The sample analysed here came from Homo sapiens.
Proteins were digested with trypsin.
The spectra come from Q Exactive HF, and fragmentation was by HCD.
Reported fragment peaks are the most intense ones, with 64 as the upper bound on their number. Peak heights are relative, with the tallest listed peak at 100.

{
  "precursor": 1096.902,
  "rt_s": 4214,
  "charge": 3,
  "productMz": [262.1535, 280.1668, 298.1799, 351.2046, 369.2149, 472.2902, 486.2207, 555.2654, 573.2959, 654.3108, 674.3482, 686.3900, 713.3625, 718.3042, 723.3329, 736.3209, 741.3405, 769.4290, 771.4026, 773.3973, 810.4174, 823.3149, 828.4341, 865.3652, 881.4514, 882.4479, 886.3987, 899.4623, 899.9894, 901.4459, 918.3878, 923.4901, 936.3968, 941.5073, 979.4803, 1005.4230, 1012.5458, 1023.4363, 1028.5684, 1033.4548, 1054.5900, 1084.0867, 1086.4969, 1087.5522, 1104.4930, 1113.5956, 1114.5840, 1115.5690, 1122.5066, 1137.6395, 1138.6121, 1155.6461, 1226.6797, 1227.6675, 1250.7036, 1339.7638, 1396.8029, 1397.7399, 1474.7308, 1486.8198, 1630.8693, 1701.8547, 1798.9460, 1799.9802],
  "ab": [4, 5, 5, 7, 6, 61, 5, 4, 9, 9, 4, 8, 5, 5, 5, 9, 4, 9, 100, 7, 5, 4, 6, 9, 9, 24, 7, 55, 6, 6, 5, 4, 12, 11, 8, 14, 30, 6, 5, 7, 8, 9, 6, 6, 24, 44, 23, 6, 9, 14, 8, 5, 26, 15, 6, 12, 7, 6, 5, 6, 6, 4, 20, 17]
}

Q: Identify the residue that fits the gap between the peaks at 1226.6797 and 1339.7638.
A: Taking the difference yields 113.0841, in agreement with leucine or isoleucine (L/I), residue mass 113.0841.

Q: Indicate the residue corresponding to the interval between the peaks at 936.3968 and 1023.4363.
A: Gap 87.0395: serine (S), residue mass 87.0320.

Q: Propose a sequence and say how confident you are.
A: LDQESYEASVPISAPAGSFLLTIQPSDPISR, probability 99%

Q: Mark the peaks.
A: 262.1535 [y(2)] | 280.1668 [internal-PIS-H2O] | 298.1799 [internal-PIS] | 369.2149 [internal-PISA] | 472.2902 [y(4)] | 486.2207 [b(4)] | 674.3482 [y(6)] | 718.3042 [b(6)-H2O] | 736.3209 [b(6)] | 771.4026 [y(7)] | 865.3652 [b(7)] | 881.4514 [y(8)-H2O] | 882.4479 [y(8)-NH3] | 899.4623 [y(8)] | 899.9894 [y(17)++] | 918.3878 [b(8)-H2O] | 936.3968 [b(8)] | 1005.4230 [b(9)-H2O] | 1012.5458 [y(9)] | 1023.4363 [b(9)] | 1084.0867 [y(21)++] | 1104.4930 [b(10)-H2O] | 1113.5956 [y(10)] | 1122.5066 [b(10)] | 1226.6797 [y(11)] | 1339.7638 [y(12)] | 1486.8198 [y(13)] | 1630.8693 [y(15)]

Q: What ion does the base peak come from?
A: For m/z 771.4026, the assignment is y(7): the last 7 residues (PSDPISR), charge 1+.

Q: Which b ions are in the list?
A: b4, b6, b7, b8, b9 and b10.

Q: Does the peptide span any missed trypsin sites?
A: There are none.